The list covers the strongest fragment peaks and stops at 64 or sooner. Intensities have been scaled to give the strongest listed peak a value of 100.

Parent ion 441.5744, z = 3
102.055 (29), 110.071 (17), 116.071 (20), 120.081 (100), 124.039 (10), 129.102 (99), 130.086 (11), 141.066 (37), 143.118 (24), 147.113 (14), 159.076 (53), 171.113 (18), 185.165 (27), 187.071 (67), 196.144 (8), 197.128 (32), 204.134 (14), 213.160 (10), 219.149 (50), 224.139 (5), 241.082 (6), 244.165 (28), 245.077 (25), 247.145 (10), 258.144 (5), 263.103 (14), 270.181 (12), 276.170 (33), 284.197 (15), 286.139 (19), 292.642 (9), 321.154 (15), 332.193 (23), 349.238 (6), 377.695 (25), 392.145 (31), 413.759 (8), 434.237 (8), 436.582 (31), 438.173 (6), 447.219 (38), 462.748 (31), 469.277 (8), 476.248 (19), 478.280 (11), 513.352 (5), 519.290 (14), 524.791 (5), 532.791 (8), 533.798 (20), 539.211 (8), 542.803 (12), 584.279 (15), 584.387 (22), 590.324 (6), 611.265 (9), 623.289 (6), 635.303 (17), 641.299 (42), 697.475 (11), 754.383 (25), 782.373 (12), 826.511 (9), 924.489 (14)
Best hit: GEVLGLLGHN(+0.98)GAGK
Confidence: fairly high
Molecular formula: C57H95N17O19; Calculated mass: 1321.6990 Da; Precursor error: +1.8 ppm; Bonds covered: 11 of 13; Stretches of unproven order: G1-E2, G11-A12
Fragment assignments:
y1: 147.113
y2: 204.134
y4: 332.193
y5: 447.219
y6: 584.279
y6^2: 292.642
y7: 641.299
y7^2: 321.154
y8: 754.383
y8^2: 377.695
y9^2: 434.237
y10: 924.489
y10^2: 462.748
y11^2: 519.290
b2: 187.071
b3: 286.139
y1-18: 129.102
y1-17: 130.086
a2: 159.076
a3: 258.144
internal-VLG: 270.181
internal-LGL: 284.197
imm(E): 102.055
imm(H): 110.071

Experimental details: organism=Homo sapiens. Sample details: method: Q Exactive, LC-MS/MS. Proteolysis was carried out with trypsin. The technique used to fragment the peptides was HCD.